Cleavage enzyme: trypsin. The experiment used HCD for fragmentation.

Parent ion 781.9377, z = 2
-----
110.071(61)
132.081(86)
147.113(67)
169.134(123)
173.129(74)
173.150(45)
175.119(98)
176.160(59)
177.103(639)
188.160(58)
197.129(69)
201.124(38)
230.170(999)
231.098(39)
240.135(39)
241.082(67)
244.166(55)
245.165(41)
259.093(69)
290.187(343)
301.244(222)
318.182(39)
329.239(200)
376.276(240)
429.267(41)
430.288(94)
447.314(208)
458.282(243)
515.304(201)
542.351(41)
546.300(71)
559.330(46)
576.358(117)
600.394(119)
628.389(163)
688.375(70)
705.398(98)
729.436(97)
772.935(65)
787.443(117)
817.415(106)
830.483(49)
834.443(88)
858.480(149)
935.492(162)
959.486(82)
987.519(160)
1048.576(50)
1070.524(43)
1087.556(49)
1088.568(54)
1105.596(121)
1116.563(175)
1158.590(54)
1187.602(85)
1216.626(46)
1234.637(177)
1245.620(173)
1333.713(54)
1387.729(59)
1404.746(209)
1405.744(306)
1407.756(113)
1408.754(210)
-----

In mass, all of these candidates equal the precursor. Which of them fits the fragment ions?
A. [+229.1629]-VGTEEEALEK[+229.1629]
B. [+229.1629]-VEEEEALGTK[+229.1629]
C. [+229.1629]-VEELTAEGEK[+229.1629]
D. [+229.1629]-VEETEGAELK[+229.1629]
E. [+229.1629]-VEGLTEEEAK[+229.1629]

[+229.1629]-VEGLTEEEAK[+229.1629], labeled E. The counts of b and y ions that match are 4 for A, 6 for B, 6 for C, 8 for D and 18 for E.

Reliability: 99%
What each peak is:
230.170 cleaved tag
458.282 b2
376.276 y1
301.244 a1
447.314 y2
515.304 b3
329.239 b1
1234.637 y9
1116.563 b8
628.389 b4
935.492 y6
987.519 b7
858.480 b6
1105.596 y8
600.394 a4
576.358 y3
817.415 y5-NH3
705.398 y4
729.436 b5
430.288 a2
834.443 y5
1187.602 b9
688.375 y4-NH3
259.093 int EE
241.082 int EE-H2O
772.935 prec-H2O++
1088.568 y8-NH3
1048.576 y7
830.483 a6
559.330 y3-NH3
1216.626 y9-H2O
231.098 int TE